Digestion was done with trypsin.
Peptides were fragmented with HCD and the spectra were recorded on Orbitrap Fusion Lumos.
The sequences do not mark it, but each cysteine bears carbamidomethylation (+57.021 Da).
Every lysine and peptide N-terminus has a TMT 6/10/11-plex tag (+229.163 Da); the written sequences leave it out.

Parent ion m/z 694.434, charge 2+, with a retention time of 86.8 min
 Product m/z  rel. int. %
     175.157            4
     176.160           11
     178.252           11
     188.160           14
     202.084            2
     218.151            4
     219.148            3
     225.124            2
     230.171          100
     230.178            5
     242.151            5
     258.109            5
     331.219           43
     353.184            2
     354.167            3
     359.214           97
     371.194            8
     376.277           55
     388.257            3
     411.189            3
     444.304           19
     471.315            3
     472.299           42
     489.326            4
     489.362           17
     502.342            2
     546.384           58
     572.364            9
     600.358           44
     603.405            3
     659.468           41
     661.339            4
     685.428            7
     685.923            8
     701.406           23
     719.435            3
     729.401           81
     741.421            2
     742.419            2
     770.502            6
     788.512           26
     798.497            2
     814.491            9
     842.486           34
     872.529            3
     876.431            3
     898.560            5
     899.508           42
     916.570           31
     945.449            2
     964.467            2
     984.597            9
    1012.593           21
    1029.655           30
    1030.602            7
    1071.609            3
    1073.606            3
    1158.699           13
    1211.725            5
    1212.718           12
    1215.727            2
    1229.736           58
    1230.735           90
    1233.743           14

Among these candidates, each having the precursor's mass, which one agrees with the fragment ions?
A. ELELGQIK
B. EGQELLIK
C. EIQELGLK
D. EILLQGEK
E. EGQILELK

C.

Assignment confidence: 99%
Interpreted peaks: 376.28 [y1], 489.36 [y2], 546.38 [y3], 659.47 [y4], 788.51 [y5], 916.57 [y6], 1029.66 [y7], 359.21 [b1], 472.30 [b2], 600.36 [b3], 729.40 [b4], 842.49 [b5], 899.51 [b6], 1012.59 [b7], 770.50 [y5-H2O], 898.56 [y6-H2O], 331.22 [a1], 444.30 [a2], 572.36 [a3], 701.41 [a4], 814.49 [a5], 984.60 [a7], 685.43 [p-H2O(2+)], 685.92 [p-NH3(2+)], 242.15 [internal IQ], 258.11 [internal QE], 353.18 [internal IQE-H2O], 371.19 [internal IQE], 230.17 [cleaved tag]